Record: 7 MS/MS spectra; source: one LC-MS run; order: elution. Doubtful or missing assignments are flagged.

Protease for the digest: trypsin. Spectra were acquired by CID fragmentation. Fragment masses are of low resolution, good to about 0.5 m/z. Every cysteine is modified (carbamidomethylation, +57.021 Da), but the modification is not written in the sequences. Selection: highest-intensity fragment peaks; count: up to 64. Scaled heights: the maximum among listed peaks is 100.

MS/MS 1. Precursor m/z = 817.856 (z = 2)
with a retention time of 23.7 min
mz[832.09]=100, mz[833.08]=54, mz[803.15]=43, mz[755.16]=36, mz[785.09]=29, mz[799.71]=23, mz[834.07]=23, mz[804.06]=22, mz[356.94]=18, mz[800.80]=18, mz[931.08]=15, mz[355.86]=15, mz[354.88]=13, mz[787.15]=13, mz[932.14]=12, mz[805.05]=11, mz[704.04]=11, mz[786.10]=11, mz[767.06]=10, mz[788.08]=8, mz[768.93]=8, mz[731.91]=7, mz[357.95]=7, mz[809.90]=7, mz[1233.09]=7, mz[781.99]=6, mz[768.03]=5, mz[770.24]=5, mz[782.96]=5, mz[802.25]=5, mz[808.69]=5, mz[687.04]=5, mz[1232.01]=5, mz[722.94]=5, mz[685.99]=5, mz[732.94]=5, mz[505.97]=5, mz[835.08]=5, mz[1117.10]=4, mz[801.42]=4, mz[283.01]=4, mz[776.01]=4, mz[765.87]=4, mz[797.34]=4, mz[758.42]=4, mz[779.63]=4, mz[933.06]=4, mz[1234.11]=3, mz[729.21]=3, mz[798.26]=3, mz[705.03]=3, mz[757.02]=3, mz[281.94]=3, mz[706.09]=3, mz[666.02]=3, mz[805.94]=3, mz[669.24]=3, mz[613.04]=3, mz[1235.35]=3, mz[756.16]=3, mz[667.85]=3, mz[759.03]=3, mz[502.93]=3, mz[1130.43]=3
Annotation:
505.97 → y4
832.09 → y7 +PTQ
931.08 → y8 +V
704.04 → b7
803.15 → b8 +V
685.99 → b7-H2O
785.09 → b8-H2O
808.69 → prec-H2O++
705.03 → b7 iso1
786.10 → b8-H2O iso1
804.06 → b8 iso1
833.08 → y7 iso1
932.14 → y8 iso1
First choice: ATTEDGEVPTQDDEK (90%)

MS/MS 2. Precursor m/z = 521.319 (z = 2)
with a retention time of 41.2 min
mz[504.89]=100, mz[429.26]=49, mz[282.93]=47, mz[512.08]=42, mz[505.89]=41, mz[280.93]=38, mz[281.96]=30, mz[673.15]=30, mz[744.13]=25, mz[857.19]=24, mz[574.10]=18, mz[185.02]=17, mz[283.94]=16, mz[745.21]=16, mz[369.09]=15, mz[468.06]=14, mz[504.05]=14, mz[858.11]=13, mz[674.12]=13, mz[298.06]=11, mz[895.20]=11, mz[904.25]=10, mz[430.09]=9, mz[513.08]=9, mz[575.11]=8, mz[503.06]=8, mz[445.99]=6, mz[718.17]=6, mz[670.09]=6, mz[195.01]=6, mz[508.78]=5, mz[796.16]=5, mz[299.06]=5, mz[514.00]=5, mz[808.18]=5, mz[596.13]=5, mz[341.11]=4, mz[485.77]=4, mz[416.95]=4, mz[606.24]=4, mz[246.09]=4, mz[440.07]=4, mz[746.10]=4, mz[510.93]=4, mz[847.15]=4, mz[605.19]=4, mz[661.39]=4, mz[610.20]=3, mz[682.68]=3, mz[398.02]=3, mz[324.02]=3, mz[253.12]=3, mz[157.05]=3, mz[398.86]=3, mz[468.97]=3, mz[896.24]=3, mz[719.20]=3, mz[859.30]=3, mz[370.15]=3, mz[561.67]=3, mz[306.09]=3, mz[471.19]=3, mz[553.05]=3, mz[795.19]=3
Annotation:
246.09 → y2 +VK
445.99 → y4 +EA
574.10 → y5 +Q
673.15 → y6 +V
744.13 → y7 +A
857.19 → y8 +L
429.26 → y8++
185.02 → b2 +LA
298.06 → b3 +L
369.09 → b4 +A
468.06 → b5 +V
596.13 → b6 +Q
796.16 → b8 +EA
895.20 → b9 +V
157.05 → a2
341.11 → a4
512.08 → prec-H2O++
370.15 → b4 iso1
468.97 → b5 iso1
575.11 → y5 iso1
674.12 → y6 iso1
858.11 → y8 iso1
896.24 → b9 iso1
First choice: LALAVQEAVK (99%)

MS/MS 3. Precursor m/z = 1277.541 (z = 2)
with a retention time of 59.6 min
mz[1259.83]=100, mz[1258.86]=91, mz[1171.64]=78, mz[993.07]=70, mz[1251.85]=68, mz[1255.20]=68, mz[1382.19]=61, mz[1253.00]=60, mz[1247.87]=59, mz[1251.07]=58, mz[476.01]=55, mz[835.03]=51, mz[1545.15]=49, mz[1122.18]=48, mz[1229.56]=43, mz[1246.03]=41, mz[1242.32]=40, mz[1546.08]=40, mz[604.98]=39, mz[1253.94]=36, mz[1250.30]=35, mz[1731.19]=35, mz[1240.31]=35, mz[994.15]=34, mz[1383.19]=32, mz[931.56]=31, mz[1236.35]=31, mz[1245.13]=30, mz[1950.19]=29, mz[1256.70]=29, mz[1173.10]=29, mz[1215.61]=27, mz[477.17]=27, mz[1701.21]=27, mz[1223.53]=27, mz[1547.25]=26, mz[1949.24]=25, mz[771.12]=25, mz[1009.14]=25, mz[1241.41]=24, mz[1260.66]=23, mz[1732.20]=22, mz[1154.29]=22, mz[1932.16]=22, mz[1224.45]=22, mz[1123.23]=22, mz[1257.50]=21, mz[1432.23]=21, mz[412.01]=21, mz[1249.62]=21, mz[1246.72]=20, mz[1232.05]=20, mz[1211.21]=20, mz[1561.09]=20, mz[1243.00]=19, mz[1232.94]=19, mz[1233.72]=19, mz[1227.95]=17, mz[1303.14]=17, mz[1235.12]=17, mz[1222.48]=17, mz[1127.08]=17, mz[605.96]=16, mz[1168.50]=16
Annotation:
476.01 → y4
604.98 → y5 +E
835.03 → y7 +TE
993.07 → y9 +GT
1122.18 → y10 +E
1251.07 → y11 +E
1382.19 → y12 +M
1545.15 → y13 +Y
1171.64 → y20++
1227.95 → y21++ +L
1009.14 → b9
1303.14 → b11 +YM
1432.23 → b12 +E
1154.29 → b10-H2O
605.96 → y5 iso1
994.15 → y9 iso1
1123.23 → y10 iso1
1383.19 → y12 iso1
1546.08 → y13 iso1
First choice: VLGYSSSEWYMEEGTTEEPM[Oxidation]GR (90%)

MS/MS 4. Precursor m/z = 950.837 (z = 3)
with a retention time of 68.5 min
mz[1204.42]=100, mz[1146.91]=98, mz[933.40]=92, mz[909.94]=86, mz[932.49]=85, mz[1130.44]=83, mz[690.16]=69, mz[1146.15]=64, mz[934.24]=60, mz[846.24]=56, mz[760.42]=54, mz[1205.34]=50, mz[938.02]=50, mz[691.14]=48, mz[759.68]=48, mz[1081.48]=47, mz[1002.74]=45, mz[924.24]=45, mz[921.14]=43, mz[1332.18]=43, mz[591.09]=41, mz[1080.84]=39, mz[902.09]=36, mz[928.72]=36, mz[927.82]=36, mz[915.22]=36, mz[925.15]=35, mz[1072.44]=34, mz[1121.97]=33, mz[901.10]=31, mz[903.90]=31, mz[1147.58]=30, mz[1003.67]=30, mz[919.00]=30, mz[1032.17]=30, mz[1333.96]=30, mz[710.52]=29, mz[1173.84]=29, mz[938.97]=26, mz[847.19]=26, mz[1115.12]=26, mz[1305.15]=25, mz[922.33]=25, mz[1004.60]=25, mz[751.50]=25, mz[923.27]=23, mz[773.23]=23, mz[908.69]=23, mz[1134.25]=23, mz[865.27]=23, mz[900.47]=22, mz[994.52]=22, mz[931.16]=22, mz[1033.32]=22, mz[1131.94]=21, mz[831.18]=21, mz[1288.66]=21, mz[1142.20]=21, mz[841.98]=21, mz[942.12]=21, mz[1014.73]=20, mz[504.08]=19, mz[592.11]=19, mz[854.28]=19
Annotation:
504.08 → y4
591.09 → y5 +S
690.16 → y6 +V
846.24 → y8 +GV
773.23 → y15++
908.69 → y18++ +GTL
1014.73 → y20++ +VL
710.52 → b14++
759.68 → b15++ +V
909.94 → b18++ +GDQ
1002.74 → b20++ +GE
1080.84 → b22++ +GV
1130.44 → b23++ +V
1173.84 → b24++ +S
592.11 → y5 iso1
847.19 → y8 iso1
First choice: IGQISHSVVLGTLNVGDQGEGVVSDLTR (90%)

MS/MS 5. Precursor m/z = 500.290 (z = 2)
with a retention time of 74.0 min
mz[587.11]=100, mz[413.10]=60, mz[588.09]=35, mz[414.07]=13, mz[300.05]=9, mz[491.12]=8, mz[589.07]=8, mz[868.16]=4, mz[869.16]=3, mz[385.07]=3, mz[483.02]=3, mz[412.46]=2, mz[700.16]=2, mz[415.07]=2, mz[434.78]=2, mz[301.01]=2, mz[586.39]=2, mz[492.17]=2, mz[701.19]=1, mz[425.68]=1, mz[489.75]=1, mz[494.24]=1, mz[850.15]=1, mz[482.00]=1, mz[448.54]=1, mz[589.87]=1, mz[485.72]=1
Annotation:
587.11 → y6
700.16 → y7 +I
300.05 → b3 +DAL
413.10 → b4 +I
868.16 → b9
385.07 → a4
491.12 → prec-H2O++
414.07 → b4 iso1
588.09 → y6 iso1
First choice: DALIPTGTVI (30%) / DALIPSGTII (30%)

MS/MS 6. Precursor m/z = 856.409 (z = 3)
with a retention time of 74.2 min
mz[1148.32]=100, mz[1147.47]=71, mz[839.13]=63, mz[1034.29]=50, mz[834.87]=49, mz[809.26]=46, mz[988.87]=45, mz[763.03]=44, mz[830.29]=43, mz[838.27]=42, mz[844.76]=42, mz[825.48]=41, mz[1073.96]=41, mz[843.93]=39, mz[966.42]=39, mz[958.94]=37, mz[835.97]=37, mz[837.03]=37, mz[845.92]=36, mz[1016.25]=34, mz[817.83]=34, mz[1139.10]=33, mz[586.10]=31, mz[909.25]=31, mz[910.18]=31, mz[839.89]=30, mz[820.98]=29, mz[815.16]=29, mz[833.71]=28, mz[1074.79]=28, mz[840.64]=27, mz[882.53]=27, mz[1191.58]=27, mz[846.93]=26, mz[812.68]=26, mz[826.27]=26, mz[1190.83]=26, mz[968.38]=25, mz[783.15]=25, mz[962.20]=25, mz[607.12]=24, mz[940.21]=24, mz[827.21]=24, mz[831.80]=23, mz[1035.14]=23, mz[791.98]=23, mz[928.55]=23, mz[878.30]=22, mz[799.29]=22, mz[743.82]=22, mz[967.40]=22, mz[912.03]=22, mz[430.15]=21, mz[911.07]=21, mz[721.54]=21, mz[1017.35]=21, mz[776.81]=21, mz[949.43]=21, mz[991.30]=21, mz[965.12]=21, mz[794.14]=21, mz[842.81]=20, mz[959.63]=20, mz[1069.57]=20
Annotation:
430.15 → y4
586.10 → y6 +GV
1034.29 → y10
809.26 → y15++
909.25 → y17++ +TV
958.94 → y18++ +V
1016.25 → y19++ +D
1073.96 → y20++ +D
1190.83 → y22++ +SF
991.30 → b17++
1069.57 → b19++ +GV
1147.47 → y11 or y21++
1035.14 → y10 iso1
First choice: WSFDDVTVHDM[Oxidation]ALGDYIGVSPVK (90%)

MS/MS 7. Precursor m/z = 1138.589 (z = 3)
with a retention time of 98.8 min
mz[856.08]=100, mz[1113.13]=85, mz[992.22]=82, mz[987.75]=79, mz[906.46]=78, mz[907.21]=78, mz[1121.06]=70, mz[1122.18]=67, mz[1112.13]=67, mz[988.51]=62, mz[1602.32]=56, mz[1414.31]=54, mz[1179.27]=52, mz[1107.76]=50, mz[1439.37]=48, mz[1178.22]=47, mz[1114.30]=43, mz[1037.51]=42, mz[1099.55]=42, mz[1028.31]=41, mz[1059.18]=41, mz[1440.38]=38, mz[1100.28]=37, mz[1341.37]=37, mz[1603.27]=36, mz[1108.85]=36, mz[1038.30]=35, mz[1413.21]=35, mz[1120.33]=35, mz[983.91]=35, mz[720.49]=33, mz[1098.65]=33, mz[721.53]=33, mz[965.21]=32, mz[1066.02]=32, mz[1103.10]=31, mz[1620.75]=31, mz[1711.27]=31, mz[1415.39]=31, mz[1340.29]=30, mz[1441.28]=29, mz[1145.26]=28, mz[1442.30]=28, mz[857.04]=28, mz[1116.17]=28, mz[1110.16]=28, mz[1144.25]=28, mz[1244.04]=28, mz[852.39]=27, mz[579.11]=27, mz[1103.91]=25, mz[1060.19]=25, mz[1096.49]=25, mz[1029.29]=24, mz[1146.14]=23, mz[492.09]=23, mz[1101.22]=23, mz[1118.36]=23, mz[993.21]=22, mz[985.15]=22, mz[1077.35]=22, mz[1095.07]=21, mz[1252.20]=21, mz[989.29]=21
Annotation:
492.09 → y4
579.11 → y5 +S
856.08 → y7 +NY
1144.25 → y9 +CQ
1413.21 → y12 +GLV
906.46 → y16++
987.75 → y17++ +Y
1037.51 → y18++ +V
1178.22 → y21++ +API
1059.18 → b9
1340.29 → b12 +API
1439.37 → b13 +V
852.39 → b15++ +YT
857.04 → y7 iso1
1060.19 → b9 iso1
1440.38 → b13 iso1
First choice: VLIDNIEDFAPIVYTPTVGLVCQNYSGLFR (90%)